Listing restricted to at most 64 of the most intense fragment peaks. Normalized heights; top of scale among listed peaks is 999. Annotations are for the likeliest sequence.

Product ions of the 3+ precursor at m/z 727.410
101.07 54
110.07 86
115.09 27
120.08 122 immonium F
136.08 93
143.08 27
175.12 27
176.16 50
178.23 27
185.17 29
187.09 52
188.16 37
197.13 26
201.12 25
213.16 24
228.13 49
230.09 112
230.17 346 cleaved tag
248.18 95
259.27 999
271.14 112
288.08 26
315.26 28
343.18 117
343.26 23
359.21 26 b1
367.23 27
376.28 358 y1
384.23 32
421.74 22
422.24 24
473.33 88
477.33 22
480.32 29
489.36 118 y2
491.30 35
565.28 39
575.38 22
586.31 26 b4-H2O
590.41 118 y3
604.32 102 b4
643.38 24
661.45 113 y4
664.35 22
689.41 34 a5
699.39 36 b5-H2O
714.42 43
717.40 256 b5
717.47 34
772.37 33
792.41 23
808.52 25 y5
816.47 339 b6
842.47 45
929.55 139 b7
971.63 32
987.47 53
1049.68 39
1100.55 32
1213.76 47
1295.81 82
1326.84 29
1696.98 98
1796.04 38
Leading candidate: (tmt)-EASSLVLVDDNFATIK(tmt) (prob. 0.99)
Modified residues: a TMT 6/10/11-plex tag on the N-terminus and a TMT 6/10/11-plex tag on K16
Molecular formula: C92[13C]8H164N20[15N]2O31
Bond coverage: 10 of 15
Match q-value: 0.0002
Protein: Calcium-transporting ATPase (yloB, O34431)
Residues: 660-675
Organism: Bacillus subtilis
Precursor neutral mass: 2179.208 Da
Residues whose order the peaks leave open: A2-S4, V8-N11

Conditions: Sample organism: Bacillus subtilis PY79. Recorded for this sample: strain: PY79; material: mature spores; extract: high pH reversed-phase peptide fraction; fraction: 4. Protein digestion was performed with trypsin. Instrument = Orbitrap Fusion.